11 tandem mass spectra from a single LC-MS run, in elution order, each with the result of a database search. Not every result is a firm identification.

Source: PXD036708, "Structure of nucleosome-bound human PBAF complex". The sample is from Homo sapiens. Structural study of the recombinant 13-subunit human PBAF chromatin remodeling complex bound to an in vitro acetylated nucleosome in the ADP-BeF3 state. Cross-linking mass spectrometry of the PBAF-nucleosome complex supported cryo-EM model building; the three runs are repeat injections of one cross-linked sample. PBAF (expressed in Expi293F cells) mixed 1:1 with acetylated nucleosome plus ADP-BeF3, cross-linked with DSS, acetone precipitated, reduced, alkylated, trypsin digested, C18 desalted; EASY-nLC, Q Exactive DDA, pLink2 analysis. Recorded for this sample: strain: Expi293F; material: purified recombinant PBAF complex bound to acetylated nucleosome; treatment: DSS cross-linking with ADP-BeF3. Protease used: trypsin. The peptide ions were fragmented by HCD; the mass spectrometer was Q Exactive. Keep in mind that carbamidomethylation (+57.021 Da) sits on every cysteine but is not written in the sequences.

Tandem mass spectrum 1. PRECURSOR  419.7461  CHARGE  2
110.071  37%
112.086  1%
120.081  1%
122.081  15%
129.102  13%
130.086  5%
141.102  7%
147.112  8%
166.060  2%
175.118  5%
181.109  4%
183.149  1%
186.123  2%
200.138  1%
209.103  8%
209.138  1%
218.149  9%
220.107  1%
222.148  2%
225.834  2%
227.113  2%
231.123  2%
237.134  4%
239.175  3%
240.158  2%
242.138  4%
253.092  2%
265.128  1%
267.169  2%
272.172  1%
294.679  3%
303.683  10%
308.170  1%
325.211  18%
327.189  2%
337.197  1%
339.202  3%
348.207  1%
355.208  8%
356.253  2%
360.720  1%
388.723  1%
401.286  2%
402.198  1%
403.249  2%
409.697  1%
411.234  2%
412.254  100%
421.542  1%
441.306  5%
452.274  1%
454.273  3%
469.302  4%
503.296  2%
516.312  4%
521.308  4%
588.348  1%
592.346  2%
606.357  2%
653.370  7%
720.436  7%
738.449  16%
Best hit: KGPKHSGK
How sure: 60%
Observed mass: 837.478 Da
Labelled peaks:
- imm. H, 110.07
- y1-H2O+, 129.10
- y1-NH3+, 130.09
- y1+, 147.11
- b2+, 186.12
- y6++, 327.19
- parent-NH3++, 411.23
- y6+, 653.37

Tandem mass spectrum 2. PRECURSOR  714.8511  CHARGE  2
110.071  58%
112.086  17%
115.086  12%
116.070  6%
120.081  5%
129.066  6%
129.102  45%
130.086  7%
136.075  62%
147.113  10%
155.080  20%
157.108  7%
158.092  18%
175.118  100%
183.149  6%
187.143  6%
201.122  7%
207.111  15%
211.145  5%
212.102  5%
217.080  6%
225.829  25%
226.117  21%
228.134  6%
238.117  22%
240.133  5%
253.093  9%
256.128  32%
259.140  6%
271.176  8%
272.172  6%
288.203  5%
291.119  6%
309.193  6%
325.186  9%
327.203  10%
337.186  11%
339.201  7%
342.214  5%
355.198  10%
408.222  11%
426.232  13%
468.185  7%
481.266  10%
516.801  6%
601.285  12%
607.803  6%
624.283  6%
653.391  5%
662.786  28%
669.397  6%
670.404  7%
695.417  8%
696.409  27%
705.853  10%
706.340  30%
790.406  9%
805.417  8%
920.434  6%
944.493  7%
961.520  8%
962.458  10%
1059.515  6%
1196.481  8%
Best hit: RNTHDSEMLGLR
How sure: 90%
Molecular formula: C57H97N21O20S
Species: Homo sapiens
Observed mass: 1427.688 Da
Labelled peaks:
- imm. H, 110.07
- imm. R-NH3, 112.09
- y1-H2O+, 157.11
- y1-NH3+, 158.09
- y1+, 175.12
- y2-NH3+, 271.18
- y2+, 288.20
- internal-NTHD, 468.19
- b5+, 624.28
- parent-H2O++, 705.85
- parent-NH3++, 706.34
- y7+, 805.42
- y8+, 920.43

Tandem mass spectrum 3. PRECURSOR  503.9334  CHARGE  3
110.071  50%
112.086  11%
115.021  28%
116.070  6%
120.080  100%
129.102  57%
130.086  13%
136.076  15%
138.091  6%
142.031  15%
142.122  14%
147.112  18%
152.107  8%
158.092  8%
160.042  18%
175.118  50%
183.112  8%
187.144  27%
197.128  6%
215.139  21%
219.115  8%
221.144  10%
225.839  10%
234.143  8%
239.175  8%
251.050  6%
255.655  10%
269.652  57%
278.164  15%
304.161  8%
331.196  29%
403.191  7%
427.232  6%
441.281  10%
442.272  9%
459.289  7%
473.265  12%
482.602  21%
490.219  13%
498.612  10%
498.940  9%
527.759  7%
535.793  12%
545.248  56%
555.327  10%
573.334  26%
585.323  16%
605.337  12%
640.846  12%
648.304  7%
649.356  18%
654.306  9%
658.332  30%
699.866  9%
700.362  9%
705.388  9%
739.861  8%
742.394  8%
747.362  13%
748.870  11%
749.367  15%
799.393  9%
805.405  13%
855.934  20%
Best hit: RLCDLFM(+15.99)VKPSK
How sure: 99%
Molecular formula: C66H112N18O18S2
Species: Homo sapiens
Observed mass: 1508.778 Da
Labelled peaks:
- imm. R-NH3, 112.09
- imm. F, 120.08
- y1-H2O+, 129.10
- y1-NH3+, 130.09
- y1+, 147.11
- y4-H2O++, 221.14
- y2+, 234.14
- y3+, 331.20
- y4-H2O+, 441.28
- y4+, 459.29
- parent-CH4SO+++, 482.60
- b4+, 545.25
- b5+, 658.33
- y6+, 705.39
- b6+, 805.41

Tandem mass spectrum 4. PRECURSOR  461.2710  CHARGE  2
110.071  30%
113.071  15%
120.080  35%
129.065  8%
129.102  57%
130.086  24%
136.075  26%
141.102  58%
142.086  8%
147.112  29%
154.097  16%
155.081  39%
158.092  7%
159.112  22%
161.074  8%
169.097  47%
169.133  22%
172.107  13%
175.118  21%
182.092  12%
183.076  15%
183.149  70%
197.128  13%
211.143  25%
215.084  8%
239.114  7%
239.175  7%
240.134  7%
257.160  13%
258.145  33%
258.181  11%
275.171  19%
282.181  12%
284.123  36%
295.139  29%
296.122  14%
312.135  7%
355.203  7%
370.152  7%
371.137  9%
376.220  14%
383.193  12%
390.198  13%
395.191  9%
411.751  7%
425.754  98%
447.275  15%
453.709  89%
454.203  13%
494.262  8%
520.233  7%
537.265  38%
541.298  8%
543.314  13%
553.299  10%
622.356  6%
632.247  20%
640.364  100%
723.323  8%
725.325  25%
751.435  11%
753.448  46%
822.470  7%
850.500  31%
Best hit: LPGDVPPVK
How sure: 65%
Lower-ranked matches: APARKNHK, probability 5%
Different peptides fit this precursor.
Observed mass: 920.527 Da
Labelled peaks (top candidate):
- y1-H2O+, 129.10
- y1-NH3+, 130.09
- y1+, 147.11
- a2+, 183.15
- b2+, 211.14
- b4+, 383.19

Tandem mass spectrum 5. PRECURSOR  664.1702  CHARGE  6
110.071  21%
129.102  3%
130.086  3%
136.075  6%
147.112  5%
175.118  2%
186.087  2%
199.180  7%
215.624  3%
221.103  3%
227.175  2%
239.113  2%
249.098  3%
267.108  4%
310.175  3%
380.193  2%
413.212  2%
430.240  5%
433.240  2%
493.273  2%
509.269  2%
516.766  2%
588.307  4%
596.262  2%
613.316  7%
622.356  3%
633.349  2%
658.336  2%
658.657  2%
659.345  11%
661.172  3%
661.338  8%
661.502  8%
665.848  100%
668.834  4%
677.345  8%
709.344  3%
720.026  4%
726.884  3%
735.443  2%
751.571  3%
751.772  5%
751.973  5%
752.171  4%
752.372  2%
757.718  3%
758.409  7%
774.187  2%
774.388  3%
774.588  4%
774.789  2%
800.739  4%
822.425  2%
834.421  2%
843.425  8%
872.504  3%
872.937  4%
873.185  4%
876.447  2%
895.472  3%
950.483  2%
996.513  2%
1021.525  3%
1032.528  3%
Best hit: LIEHPSSSHQM(+15.99)LSEIRPQAIEQVQTQTHVASAPASR
How sure: 90%
Molecular formula: C168H275N53O57S
Species: Homo sapiens
Observed mass: 3978.978 Da
Labelled peaks:
- imm. H, 110.07
- y1+, 175.12
- a2+, 199.18
- y4++, 215.62
- b2+, 227.18
- internal-IEH, 380.19
- y4-NH3+, 413.21
- y4+, 430.24
- b4+, 493.27
- y6+, 588.31
- y12++, 613.32
- y7+, 659.35
- parent-H2O^6, 661.17
- parent-NH3^6, 661.34
- parent-NH3^6 iso1, 661.50
- y13-NH3++, 668.83
- y13++, 677.35
- b19+++, 720.03
- y14++, 726.88
- b20+++, 757.72
- y8+, 758.41
- b21+++, 800.74
- b22+++, 843.43
- b23+++, 876.45
- y9+, 895.47
- y10+, 996.51

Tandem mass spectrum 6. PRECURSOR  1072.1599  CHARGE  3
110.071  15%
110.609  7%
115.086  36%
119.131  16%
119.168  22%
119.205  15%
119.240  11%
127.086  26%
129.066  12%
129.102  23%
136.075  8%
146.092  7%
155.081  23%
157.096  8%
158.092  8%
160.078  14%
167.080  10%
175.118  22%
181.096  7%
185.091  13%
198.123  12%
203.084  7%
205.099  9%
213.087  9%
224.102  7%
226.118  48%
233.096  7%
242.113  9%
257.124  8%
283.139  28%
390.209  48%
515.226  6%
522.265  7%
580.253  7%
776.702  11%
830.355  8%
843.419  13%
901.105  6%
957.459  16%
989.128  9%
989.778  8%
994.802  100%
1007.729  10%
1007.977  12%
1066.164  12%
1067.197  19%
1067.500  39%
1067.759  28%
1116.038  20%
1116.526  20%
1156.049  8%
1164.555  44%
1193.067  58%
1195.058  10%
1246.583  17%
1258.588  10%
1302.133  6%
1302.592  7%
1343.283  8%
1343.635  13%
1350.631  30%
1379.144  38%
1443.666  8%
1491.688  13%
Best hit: MTPQGPSMGPPGYGGNPSVRPGLAQSGMDQSR
How sure: 90%
Molecular formula: C133H212N42O45S3
Species: Homo sapiens
Observed mass: 3213.458 Da
Labelled peaks:
- imm. Y, 136.08
- y1-NH3+, 158.09
- y1+, 175.12
- a2+, 205.10
- internal-GPS-H2O, 224.10
- b2+, 233.10
- internal-GPS, 242.11
- internal-PQG, 283.14
- y3+, 390.21
- b5+, 515.23
- b8+, 830.36
- y16++, 843.42
- y19++, 957.46
- y30+++, 994.80
- parent-H2O+++, 1066.16
- y21++, 1067.50
- y22++, 1116.04
- y23-NH3++, 1156.05
- y23++, 1164.56
- y24++, 1193.07
- y12+, 1246.58
- y25++, 1258.59
- y27++, 1350.63
- y28++, 1379.14
- y30++, 1491.69

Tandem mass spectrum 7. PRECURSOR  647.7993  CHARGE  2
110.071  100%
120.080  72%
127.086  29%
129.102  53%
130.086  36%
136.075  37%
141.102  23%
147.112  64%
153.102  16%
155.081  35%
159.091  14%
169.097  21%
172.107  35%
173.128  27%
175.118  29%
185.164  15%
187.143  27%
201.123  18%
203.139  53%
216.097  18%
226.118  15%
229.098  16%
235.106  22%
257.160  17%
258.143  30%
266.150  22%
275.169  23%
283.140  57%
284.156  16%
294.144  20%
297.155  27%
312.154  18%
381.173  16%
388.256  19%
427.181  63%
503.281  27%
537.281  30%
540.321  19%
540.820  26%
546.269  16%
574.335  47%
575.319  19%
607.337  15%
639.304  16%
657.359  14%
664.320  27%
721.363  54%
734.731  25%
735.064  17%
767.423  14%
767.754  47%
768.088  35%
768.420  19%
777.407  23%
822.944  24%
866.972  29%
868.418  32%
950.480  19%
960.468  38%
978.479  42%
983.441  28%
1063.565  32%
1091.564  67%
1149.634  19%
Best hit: (-17.03)-QSIDFM(+15.99)ADLQK
How sure: 99%
Molecular formula: C56H87N13O20S
Species: Homo sapiens
Observed mass: 1293.584 Da
Labelled peaks:
- imm. F, 120.08
- y1-H2O+, 129.10
- y1-NH3+, 130.09
- y1+, 147.11
- y2-H2O+, 257.16
- y2-NH3+, 258.14
- y2+, 275.17
- a3+, 284.16
- b3-H2O+, 294.14
- b3+, 312.15
- y3+, 388.26
- b4+, 427.18
- y4+, 503.28
- y6+, 721.36
- y7+, 868.42
- y8+, 983.44

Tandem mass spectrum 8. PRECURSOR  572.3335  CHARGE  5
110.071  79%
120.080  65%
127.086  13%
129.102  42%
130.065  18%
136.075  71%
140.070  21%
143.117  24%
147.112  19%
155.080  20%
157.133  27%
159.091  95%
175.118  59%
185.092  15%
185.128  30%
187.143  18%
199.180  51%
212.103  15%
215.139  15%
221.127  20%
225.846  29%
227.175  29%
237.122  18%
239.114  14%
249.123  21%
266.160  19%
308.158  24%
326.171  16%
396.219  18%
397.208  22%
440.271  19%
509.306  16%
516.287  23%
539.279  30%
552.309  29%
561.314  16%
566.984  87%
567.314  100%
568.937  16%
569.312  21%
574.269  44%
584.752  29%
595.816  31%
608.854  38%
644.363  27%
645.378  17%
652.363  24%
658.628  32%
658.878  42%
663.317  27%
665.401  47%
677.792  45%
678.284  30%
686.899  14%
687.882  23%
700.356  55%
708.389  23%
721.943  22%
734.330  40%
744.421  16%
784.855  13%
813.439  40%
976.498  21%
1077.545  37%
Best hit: LLGIHTQTRPVIIQALWQYIKTHK
How sure: 90%
Molecular formula: C134H217N37O32
Species: Homo sapiens
Observed mass: 2856.631 Da
Labelled peaks:
- imm. H, 110.07
- y1-H2O+, 129.10
- imm. Y, 136.08
- y1+, 147.11
- imm. W, 159.09
- a2+, 199.18
- b2+, 227.18
- y2-H2O+, 266.16
- b11++, 608.85
- y10++, 644.36
- b12++, 665.40
- y11++, 708.39
- b13++, 721.94

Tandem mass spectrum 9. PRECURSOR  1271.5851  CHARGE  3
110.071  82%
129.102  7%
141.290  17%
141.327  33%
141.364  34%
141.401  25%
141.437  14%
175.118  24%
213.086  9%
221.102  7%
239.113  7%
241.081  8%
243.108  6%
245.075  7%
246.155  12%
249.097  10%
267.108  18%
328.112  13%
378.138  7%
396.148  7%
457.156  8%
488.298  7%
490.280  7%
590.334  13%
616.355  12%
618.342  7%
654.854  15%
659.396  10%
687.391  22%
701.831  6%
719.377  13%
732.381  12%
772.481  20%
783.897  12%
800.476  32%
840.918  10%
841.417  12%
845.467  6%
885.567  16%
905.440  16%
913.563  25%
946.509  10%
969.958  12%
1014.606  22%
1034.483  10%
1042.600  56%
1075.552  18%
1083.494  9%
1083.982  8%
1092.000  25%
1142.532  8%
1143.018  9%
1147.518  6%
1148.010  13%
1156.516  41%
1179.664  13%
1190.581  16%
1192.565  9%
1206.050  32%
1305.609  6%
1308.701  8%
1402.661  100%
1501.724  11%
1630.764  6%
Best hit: RAFLQAILEHEEENEEEDEVPDDETLNQMIAR
How sure: 99%
Molecular formula: C160H250N44O62S
Species: Homo sapiens
Observed mass: 3811.733 Da
Labelled peaks:
- imm. H, 110.07
- y1+, 175.12
- internal-PD, 213.09
- internal-EH-CO, 239.11
- internal-NQ, 243.11
- internal-ED, 245.08
- y2+, 246.16
- internal-EH-H2O, 249.10
- internal-EH, 267.11
- internal-PDD, 328.11
- internal-EHE-H2O, 378.14
- internal-EHE, 396.15
- internal-PDDE, 457.16
- b4+, 488.30
- y4+, 490.28
- b10++, 590.33
- b5+, 616.36
- y5+, 618.34
- b11++, 654.85
- a6+, 659.40
- b6+, 687.39
- y12++, 701.83
- b12++, 719.38
- y6+, 732.38
- a7+, 772.48
- b13++, 783.90
- b7+, 800.48
- b14++, 840.92
- b14++ iso1, 841.42
- y7+, 845.47
- a8+, 885.57
- b15++, 905.44
- b8+, 913.56
- y8+, 946.51
- b16++, 969.96
- a9+, 1014.61
- b17++, 1034.48
- b9+, 1042.60
- y9+, 1075.55
- b18++, 1092.00
- b19-H2O++, 1147.52
- b19-NH3++, 1148.01
- b19++, 1156.52
- b10+, 1179.66
- y10+, 1190.58
- b20++, 1206.05
- y11+, 1305.61
- b11+, 1308.70
- y12+, 1402.66
- y13+, 1501.72
- y14+, 1630.76

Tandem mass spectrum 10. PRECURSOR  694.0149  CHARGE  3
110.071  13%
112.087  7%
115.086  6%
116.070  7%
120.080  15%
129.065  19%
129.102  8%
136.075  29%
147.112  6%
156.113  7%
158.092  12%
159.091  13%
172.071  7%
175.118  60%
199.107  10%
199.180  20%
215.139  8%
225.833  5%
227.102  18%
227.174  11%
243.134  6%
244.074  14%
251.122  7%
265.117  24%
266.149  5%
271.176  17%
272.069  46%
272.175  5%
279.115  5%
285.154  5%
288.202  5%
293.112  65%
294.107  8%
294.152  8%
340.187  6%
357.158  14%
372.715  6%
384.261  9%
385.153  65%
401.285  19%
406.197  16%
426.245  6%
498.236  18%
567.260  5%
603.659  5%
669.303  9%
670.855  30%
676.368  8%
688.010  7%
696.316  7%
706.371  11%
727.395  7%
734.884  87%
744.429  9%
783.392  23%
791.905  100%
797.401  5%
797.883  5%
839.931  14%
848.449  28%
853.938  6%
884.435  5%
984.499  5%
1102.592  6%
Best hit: (-17.03)-QCLLNGAPELAADWLNRR
How sure: 90%
Molecular formula: C90H142N28O27S
Species: Homo sapiens
Observed mass: 2079.023 Da
Labelled peaks:
- imm. R-NH3, 112.09
- internal-GA, 129.07
- y1-NH3+, 158.09
- imm. W, 159.09
- internal-NG, 172.07
- y1+, 175.12
- internal-PE-CO, 199.11
- internal-LL-CO, 199.18
- internal-EL-CO, 215.14
- internal-PE, 227.10
- internal-LL, 227.17
- internal-EL, 243.13
- a2+, 244.07
- b2+, 272.07
- internal-LNG, 285.15
- internal-PEL, 340.19
- a3+, 357.16
- y5++, 372.72
- b3+, 385.15
- b4+, 498.24
- y16+++, 603.66
- b6+, 669.30
- y11++, 670.86
- parent-H2O+++, 688.01
- y12++, 706.37
- y5-NH3+, 727.40
- y13++, 734.88
- y5+, 744.43
- y14-NH3++, 783.39
- y14++, 791.91
- y15-NH3++, 839.93
- y15++, 848.45
- y8-NH3+, 984.50

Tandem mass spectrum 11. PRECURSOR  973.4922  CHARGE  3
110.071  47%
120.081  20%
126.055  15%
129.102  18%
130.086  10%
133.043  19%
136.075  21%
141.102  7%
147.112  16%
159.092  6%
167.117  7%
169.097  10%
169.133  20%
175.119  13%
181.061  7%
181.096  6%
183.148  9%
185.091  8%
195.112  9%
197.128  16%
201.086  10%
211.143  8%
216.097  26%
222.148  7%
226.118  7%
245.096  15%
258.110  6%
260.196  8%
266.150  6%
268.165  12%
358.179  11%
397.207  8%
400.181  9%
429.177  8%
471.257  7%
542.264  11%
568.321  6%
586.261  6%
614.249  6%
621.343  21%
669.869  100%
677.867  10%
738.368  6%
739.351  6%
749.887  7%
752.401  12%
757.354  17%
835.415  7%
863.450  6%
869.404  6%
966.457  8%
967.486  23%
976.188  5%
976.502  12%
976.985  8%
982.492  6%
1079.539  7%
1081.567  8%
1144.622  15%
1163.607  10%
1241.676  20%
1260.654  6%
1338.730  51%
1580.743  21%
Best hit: SQPSPM(+15.99)LPLPVAEGCPPPALTEEMLLK
How sure: 90%
Molecular formula: C129H212N30O40S3
Species: Homo sapiens
Observed mass: 2917.455 Da
Labelled peaks:
- y1-H2O+, 129.10
- y1-NH3+, 130.09
- imm. C(cam), 133.04
- internal-PA-CO, 141.10
- y1+, 147.11
- internal-PP-CO, 167.12
- internal-PA, 169.10
- internal-PV-CO, 169.13
- internal-LP-CO, 183.15
- internal-PS, 185.09
- internal-PP, 195.11
- internal-PV, 197.13
- internal-AE, 201.09
- internal-LP, 211.14
- b2+, 216.10
- internal-QP, 226.12
- internal-PM(+15.99), 245.10
- internal-AEG, 258.11
- y2+, 260.20
- internal-PPA, 266.15
- internal-PVA, 268.17
- internal-PM(+15.99)L, 358.18
- internal-PVAE, 397.21
- b4+, 400.18
- internal-PSPM(+15.99), 429.18
- internal-PSPM(+15.99)L, 542.26
- y11++, 621.34
- y12++, 669.87
- b7-H2O+, 739.35
- y13++, 749.89
- b7+, 757.35
- y7+, 863.45
- b9+, 967.49
- y18++, 976.50
- y20++, 1081.57
- y10+, 1144.62
- b11+, 1163.61
- y11+, 1241.68
- y12+, 1338.73
- b15+, 1580.74